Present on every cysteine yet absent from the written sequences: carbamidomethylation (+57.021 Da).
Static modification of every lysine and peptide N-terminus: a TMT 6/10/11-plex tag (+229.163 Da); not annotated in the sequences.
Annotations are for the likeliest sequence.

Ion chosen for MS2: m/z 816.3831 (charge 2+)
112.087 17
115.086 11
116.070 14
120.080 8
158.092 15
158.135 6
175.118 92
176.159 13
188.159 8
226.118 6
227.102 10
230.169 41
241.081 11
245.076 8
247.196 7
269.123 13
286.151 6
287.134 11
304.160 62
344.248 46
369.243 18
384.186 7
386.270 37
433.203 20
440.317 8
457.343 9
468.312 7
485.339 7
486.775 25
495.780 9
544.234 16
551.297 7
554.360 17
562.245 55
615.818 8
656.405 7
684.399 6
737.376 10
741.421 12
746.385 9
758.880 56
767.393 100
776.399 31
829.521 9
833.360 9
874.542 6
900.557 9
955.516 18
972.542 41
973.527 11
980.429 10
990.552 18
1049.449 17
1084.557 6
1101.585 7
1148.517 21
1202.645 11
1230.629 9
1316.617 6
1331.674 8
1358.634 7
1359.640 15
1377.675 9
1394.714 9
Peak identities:
y1 +R: 175.118
y2 +E: 304.160
y3 +E: 433.203
y4 +E: 562.245
y7 +GVD: 833.360
y8 +F: 980.429
b1 +R: 386.270
b2 +V: 485.339
y1-NH3: 158.092
y2-H2O: 286.151
y2-NH3: 287.134
y4-H2O: 544.234
y9-H3PO4: 1049.449
y10-H3PO4: 1148.517
b2-NH3: 468.312
b3-H3PO4: 554.360
b7-H3PO4: 972.542
b7-H3PO4++: 486.775
b8-H3PO4: 1101.585
b8-H3PO4++: 551.297
b9-H3PO4: 1230.629
b9-H3PO4++: 615.818
a2: 457.343
precursor-H3PO4++: 767.393
internal DE: 245.076
R-NH3 immonium: 112.087
F immonium: 120.080
intact tag: 230.169
Candidate peptides:
- RVS(ph)FGVDEEER: confident, 99%
Precursor mass error: -2.4 ppm; Matched intensity: 60%; Cleavages seen: 8 of 10; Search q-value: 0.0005; From protein: MICOS complex subunit MIC25 (CHCHD6, Q9BRQ6); Measured neutral mass: 1630.752 Da; Residues whose order the peaks leave open: G5-D7

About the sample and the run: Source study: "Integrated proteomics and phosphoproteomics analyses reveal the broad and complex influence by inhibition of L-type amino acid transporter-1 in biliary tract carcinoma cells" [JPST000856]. Sample from Homo sapiens. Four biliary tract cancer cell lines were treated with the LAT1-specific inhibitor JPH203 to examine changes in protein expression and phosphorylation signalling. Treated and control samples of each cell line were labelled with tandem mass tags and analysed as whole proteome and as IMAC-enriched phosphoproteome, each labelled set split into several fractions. Conditions of this sample: strain: KKU-213; material: biliary tract cancer cells; extract: IMAC phosphopeptide enrichment. Protein digestion was performed with trypsin. MS instrument: Q Exactive.